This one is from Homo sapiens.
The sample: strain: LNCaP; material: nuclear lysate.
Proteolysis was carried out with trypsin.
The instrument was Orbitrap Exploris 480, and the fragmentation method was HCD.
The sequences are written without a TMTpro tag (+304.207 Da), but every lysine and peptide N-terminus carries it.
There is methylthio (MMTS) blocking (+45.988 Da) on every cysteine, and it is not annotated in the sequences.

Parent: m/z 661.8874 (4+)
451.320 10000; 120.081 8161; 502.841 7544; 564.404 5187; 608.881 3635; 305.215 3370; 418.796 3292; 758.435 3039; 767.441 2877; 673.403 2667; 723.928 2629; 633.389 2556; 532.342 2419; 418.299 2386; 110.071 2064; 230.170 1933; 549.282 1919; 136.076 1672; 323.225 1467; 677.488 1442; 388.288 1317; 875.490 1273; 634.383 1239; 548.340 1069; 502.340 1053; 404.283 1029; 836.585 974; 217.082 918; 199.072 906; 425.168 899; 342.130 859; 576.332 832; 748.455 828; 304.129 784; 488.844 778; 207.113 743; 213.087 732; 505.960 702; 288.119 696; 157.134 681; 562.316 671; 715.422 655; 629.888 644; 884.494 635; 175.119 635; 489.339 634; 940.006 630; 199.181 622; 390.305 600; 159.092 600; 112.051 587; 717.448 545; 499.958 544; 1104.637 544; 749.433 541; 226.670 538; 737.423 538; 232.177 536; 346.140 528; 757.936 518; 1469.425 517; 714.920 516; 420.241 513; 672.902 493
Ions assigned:
| m/z | ion |
|---|---|
| 120.081 | immonium F |
| 199.072 | internal SE-H2O |
| 213.087 | internal PD |
| 217.082 | internal SE |
| 288.119 | internal SEA |
| 305.215 | cleaved tag |
| 342.130 | internal PDE |
| 404.283 | b1 |
| 418.796 | b2^2+ |
| 451.320 | y1 |
| 502.841 | b4^2+ |
| 564.404 | y2 |
| 608.881 | b6^2+ |
| 673.403 | b7^2+ |
| 677.488 | y3 |
| 714.920 | b8-H2O^2+ |
| 715.422 | b8-H2O^2+ isotope |
| 723.928 | b8^2+ |
| 758.435 | b9-H2O^2+ |
| 767.441 | b9^2+ |
| 836.585 | b2 |
| 875.490 | b11-H2O^2+ |
| 884.494 | b11^2+ |
| 940.006 | b12-H2O^2+ |
Peptide call: VKPAPDETSFSEALLK - almost certain, 99%
Mods: only the fixed ones
Chemical formula: C102[13C]21H201N21[15N]6O35
Monoisotopic mass: 2643.5305 Da
Error: -3.8 ppm
Intensity explained: 62%
Source protein: Interleukin enhancer-binding factor 2 (ILF2, Q12905)
Measured neutral mass: 2643.520 Da
Order not fixed by the main ion series: P3-A4, P5-D6, F10-S11, E12-A13